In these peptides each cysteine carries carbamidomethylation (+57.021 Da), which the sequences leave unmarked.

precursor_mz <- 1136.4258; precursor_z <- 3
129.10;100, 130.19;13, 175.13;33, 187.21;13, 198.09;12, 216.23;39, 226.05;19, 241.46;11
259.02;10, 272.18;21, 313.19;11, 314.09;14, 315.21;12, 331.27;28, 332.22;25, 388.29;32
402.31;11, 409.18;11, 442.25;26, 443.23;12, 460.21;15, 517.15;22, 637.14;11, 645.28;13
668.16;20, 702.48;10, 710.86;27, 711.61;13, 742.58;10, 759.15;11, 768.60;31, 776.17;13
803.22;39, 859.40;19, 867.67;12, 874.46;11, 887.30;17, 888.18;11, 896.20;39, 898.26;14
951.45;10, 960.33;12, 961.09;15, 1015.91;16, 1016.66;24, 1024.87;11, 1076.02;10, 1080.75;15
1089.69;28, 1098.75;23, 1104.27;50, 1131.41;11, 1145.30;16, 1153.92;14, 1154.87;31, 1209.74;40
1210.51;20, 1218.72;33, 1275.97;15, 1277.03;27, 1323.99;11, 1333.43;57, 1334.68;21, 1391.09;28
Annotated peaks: 175.13 [y1] | 198.09 [b2-18] | 216.23 [b2] | 313.19 [b3-18 or y2-18] | 331.27 [y2 or b3] | 388.29 [y6^2+] | 402.31 [b4] | 442.25 [y3-18] | 460.21 [y3] | 645.28 [b6] | 768.60 [y12^2+] | 803.22 [y13-98^2+] | 867.67 [y14-98^2+] | 874.46 [b8] | 896.20 [y15-98^2+] | 960.33 [y23^3+ or y16-98^2+] | 1089.69 [y18-98^2+] | 1218.72 [y20-98^2+] | 1333.43 [y22-98^2+]
Match: SKDAQDNDEEEEEGES[Phospho]DEEEEEGEEERR (secure, 99%)
Mods: phosphorylation on S16; Error: +9.3 ppm; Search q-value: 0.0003; Neutral mass: 3406.256 Da; Residues the ladder does not order: S1-K2, D3-A4, Q5-D6, N7-D8, E9-S16, D17-E22, G23-E25, E26-R27

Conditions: Species sampled: Saccharomyces cerevisiae. Proteins reduced/alkylated (TCEP, iodoacetamide), digested with LysC then trypsin, C18 desalted, phosphopeptides enriched with Ti(IV)-IMAC (flow-through kept for total protein); label-free LC-MS/MS on Orbitrap Fusion Lumos. The digestion used trypsin. The mass spectrometer used for acquisition was Orbitrap Fusion Lumos. The fragment scans are low resolution (about ±0.5 m/z).